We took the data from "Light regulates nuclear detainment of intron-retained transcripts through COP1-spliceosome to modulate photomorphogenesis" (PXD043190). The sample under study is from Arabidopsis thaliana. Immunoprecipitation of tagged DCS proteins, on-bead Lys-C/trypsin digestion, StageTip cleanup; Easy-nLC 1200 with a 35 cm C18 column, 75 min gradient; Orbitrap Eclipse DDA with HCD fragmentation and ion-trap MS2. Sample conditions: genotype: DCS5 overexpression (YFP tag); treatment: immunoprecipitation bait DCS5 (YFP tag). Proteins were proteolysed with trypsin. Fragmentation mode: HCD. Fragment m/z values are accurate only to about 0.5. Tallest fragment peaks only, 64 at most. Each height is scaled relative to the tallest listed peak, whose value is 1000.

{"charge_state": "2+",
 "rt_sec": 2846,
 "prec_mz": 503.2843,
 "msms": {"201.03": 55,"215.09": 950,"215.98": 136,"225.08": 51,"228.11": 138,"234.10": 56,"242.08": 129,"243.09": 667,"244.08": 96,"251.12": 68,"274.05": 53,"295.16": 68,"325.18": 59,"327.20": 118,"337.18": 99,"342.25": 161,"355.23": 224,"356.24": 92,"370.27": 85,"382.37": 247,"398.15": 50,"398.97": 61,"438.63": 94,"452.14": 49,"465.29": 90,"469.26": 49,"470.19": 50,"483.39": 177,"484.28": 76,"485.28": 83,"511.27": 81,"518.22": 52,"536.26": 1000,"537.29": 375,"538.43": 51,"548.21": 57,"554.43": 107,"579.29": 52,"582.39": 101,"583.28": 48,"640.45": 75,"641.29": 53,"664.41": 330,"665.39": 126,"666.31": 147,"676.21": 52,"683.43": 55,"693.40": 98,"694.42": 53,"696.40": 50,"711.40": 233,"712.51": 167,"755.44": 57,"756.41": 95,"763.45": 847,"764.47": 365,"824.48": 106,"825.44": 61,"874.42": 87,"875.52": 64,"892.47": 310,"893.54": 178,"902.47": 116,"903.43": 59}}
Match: LEVKPGSLY (99%)
Mods: none; Theoretical neutral mass: 1004.5542 Da; Precursor error: -0.2 ppm; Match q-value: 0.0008; From protein: F17A17.37 protein (ATHA2-1, Q9SFB1); Position in protein: 98-106; Species: Arabidopsis thaliana; Cleavage: one end was not made by the enzyme
Annotation: a2 (215.09), b2-H2O (225.08), b2 (243.09), y2 (295.16), b3 (342.25), y7++ or y3 (382.37), b4 (470.19), y5-H2O (518.22), y5 (536.26), y5 isotope (537.29), y6 (664.41), y6 isotope (665.39), a7 (683.43), b7-H2O (693.40), b7 (711.40), y7 (763.45), y7 isotope (764.47), b8 (824.48), b8 isotope (825.44), y8-H2O (874.42), y8 (892.47), y8 isotope (893.54)